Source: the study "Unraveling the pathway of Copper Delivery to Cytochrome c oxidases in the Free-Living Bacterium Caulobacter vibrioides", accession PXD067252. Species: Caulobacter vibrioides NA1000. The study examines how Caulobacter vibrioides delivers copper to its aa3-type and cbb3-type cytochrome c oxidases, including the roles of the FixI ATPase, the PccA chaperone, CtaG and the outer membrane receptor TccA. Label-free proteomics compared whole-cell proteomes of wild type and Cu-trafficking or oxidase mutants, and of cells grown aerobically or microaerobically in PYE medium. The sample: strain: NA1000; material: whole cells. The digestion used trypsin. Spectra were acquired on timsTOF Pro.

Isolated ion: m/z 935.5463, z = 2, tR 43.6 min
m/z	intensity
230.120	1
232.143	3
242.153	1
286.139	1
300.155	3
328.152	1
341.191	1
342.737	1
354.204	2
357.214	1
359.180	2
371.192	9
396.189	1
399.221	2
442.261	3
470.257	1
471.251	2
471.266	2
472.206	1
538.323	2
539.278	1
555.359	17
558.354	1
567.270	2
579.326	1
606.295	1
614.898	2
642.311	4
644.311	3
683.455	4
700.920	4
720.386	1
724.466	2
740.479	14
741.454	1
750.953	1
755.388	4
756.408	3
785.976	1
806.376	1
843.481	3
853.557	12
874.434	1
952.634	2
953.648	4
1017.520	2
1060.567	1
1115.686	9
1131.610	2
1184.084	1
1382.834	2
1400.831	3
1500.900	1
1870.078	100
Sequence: ALDAVGDLYVLGKPIIGR 99%
Modified residues: none
Mass error: +3.0 ppm
Share of listed intensity explained: 81%
Protein: UDP-3-O-acyl-N-acetylglucosamine deacetylase (lpxC, A0A0H3C9F2)
Position in protein: 243-260
Observed mass: 1869.078 Da
Residues whose order the peaks leave open: A1-L2, G6-D7, P14-I16, G17-R18
Assignments:
1870.078 precursor
555.359 y5
740.479 y7
853.557 y8
1115.686 y10
371.192 b4
700.920 y13++
642.311 b7
755.388 b8
683.455 y6
1400.831 y13
232.143 y2
843.481 y16++
300.155 b3
614.898 y11++
1017.520 b10
952.634 y9
1382.834 y13-H2O
399.221 LDAV internal
470.257 b5
785.976 y15++
741.454 y14-H2O++
286.139 DAV internal
558.354 y10++